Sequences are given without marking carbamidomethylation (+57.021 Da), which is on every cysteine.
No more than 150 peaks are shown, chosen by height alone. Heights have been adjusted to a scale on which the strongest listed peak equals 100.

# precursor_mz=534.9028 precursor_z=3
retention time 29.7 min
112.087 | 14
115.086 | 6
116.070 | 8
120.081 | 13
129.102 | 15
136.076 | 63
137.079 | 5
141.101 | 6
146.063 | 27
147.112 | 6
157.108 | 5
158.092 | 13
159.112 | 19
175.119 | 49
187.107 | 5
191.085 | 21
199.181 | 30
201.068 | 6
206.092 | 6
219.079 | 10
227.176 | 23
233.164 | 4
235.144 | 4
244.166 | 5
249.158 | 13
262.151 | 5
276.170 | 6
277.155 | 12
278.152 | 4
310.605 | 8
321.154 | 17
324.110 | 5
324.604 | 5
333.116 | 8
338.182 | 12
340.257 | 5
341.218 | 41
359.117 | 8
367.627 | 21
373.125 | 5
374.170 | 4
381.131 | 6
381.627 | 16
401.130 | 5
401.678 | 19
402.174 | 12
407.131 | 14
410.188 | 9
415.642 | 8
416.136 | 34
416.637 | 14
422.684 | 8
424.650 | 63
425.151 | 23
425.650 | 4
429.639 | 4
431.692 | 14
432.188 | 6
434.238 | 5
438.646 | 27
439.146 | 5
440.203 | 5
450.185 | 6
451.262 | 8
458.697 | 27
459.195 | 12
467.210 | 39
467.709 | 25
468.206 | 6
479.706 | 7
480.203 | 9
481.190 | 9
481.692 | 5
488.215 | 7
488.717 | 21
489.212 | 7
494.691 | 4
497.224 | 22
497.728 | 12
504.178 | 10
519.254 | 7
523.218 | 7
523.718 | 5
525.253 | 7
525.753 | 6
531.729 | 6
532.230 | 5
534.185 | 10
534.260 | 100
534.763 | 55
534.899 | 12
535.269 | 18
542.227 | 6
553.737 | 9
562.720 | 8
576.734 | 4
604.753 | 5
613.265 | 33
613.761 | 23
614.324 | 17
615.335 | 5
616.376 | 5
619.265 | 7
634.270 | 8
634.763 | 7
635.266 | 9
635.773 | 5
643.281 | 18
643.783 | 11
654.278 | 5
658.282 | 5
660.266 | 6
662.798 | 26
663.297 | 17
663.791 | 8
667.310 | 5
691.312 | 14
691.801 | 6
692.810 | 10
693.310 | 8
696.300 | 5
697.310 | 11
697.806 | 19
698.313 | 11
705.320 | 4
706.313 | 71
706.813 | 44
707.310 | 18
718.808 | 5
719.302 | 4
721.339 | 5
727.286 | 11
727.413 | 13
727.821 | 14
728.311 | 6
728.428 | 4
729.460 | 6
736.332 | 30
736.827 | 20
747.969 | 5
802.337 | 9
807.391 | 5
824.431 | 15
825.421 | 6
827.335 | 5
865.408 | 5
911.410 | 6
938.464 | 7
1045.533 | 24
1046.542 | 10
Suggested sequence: unknown

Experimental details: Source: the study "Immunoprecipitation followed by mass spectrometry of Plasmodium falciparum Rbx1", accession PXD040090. The sample comes from Plasmodium falciparum 3D7. Sample conditions: treatment: Myc-Trap immunoprecipitation; extract: anti-Myc immunoprecipitate eluate. Enzyme used for proteolysis: trypsin. Acquisition details: instrument Q Exactive HF, fragmentation HCD.